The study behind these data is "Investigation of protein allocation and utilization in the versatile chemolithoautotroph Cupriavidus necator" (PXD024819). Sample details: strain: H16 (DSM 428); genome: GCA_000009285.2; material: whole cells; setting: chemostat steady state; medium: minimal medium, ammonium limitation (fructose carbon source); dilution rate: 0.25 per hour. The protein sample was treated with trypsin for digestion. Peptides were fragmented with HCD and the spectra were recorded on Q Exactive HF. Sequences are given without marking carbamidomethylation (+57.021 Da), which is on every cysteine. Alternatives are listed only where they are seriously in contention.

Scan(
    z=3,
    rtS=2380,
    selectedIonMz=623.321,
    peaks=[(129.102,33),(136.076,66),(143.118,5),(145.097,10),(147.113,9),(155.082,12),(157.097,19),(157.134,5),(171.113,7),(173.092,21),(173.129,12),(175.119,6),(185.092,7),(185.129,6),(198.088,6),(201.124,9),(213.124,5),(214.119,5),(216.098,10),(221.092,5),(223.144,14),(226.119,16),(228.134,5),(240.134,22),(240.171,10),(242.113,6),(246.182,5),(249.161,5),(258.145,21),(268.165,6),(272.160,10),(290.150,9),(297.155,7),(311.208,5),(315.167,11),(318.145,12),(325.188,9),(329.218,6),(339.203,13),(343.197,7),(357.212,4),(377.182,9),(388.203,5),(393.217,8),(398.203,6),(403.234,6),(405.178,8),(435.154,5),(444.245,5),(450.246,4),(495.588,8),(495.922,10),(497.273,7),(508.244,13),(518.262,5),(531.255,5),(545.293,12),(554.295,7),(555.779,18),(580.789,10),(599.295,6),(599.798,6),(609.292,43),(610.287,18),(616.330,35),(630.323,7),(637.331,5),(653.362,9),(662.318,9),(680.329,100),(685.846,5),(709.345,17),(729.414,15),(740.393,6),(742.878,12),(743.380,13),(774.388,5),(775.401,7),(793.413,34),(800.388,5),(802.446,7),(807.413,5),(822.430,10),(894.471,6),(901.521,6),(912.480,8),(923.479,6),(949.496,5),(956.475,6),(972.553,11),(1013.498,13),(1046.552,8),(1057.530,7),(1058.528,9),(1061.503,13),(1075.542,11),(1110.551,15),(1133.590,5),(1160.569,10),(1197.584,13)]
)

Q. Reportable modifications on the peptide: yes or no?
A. Yes, list oxidation on M16.

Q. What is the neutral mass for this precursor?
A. 1866.941 Da [(m/z − 1.00728) × 3].

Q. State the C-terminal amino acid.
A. Residue: lysine (K).

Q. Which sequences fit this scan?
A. GVTVNTVSPGYIATDM[Oxidation]VK (99%)

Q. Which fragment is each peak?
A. 129.102 -> a2; 136.076 -> Y immonium; 145.097 -> int(AT-CO); 147.113 -> y1; 155.082 -> int(PG); 157.097 -> b2; 157.134 -> int(IA-CO); 173.092 -> int(AT); 173.129 -> int(VT-CO); 185.092 -> int(SP); 185.129 -> int(IA); 198.088 -> int(NT-H2O); 201.124 -> int(VT); 214.119 -> int(VN); 216.098 -> int(NT); 221.092 -> int(GY); 240.134 -> b3-H2O; 242.113 -> int(SPG); 246.182 -> y2; 258.145 -> b3; 297.155 -> int(TVN-H2O); 315.167 -> int(TVN); 318.145 -> int(PGY); 329.218 -> a4; 339.203 -> b4-H2O; 357.212 -> b4; 388.203 -> y7-H2O++; 393.217 -> y3; 405.178 -> int(SPGY); 435.154 -> int(ATDM[Oxidation]); 444.245 -> y4-CH4SO; 508.244 -> y4; 545.293 -> y5-CH4SO; 554.295 -> b6-H2O; 555.779 -> y10++; 599.295 -> y11++; 599.798 -> y11++ isotope; 609.292 -> y5; 616.330 -> y6-CH4SO; 653.362 -> b7-H2O; 662.318 -> y6-H2O; 680.329 -> y6; 729.414 -> y7-CH4SO; 740.393 -> b8-H2O; 775.401 -> y7-H2O; 793.413 -> y7; 894.471 -> b10-H2O; 912.480 -> b10; 949.496 -> y9-CH4SO; 956.475 -> y8; 1013.498 -> y9; 1046.552 -> y10-CH4SO; 1057.530 -> b11-H2O; 1075.542 -> b11; 1110.551 -> y10; 1133.590 -> y11-CH4SO; 1197.584 -> y11

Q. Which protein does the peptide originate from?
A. Acetoacetyl-CoA reductase (phaB, P14697), residues 175 to 192.

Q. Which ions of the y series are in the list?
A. y1, y2, y3, y4, y5, y6, y7, y8, y9, y10 and y11.

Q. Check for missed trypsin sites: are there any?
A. No site was missed.